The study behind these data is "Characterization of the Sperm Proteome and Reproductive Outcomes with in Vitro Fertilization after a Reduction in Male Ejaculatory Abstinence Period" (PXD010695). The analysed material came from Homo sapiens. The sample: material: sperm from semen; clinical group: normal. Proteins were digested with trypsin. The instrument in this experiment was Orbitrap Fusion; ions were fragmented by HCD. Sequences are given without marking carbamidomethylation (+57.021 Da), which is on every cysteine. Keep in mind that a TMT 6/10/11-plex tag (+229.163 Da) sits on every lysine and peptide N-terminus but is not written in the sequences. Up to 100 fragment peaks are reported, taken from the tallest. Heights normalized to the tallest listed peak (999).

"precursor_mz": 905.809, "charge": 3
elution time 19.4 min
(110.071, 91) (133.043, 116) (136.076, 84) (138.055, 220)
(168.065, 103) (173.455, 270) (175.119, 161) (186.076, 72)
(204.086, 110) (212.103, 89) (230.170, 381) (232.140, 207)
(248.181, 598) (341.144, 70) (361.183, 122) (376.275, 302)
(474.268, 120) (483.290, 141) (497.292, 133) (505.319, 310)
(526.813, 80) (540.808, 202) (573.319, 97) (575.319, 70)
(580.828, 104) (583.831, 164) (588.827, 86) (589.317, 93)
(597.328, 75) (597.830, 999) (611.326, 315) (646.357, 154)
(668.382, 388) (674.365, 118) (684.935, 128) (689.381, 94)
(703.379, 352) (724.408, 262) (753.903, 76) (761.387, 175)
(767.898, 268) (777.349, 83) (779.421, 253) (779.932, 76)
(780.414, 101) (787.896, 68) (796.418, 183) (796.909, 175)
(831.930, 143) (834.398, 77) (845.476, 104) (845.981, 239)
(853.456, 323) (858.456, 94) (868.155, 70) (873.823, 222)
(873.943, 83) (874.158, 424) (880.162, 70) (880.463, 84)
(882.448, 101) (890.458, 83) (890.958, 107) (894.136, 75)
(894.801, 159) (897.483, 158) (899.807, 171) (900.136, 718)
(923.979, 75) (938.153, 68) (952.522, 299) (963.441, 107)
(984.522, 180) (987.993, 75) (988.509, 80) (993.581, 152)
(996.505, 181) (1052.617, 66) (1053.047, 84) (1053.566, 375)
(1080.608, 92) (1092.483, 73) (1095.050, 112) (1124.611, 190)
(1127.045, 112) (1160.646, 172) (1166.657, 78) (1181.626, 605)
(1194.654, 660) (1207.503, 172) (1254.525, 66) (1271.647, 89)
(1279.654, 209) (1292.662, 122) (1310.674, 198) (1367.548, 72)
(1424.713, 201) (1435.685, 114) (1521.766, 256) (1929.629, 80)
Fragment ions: 175.119 = y1, 232.140 = y2, 361.183 = y3, 474.268 = y4, 611.326 = y5, 724.408 = y6, 853.456 = y7, 952.522 = y8, 1053.566 = y9, 1124.611 = y10, 1181.626 = y11, 1310.674 = y12, 1424.713 = y13, 1521.766 = y14, 761.387 = y14++, 993.581 = b5, 497.292 = b5++, 1080.608 = b6, 540.808 = b6++, 1194.654 = b7, 597.830 = b7++, 646.357 = b8++, 703.379 = b9++, 767.898 = b10++, 796.418 = b11++, 831.930 = b12++, 882.448 = b13++, 996.505 = b15++, 1053.047 = b16++, 1292.662 = y12-H2O, 588.827 = b7-H2O++, 589.317 = b7-NH3++, 787.896 = b11-NH3++, 873.943 = b13-NH3++, 987.993 = b15-NH3++, 1052.617 = a6, 1166.657 = a7, 899.807 = prec-H2O+++, 900.136 = prec-NH3+++, 212.103 = int. NP, 341.144 = int. PNE, 110.071 = immonium H, 136.076 = immonium Y, 230.170 = cleaved tag
Sequence: KGEGYSNPNEGATVEIHLEGR
Certainty: 99%
Elemental formula: C111[13C]8H189N31[15N]2O39
Calculated monoisotopic mass: 2714.4030 Da
Explained intensity: 55%
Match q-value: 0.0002
Source protein: Peptidyl-prolyl cis-trans isomerase FKBP5 (FKBP5, Q13451)
Location: 155-175
Residues whose order the peaks leave open: K1-Y5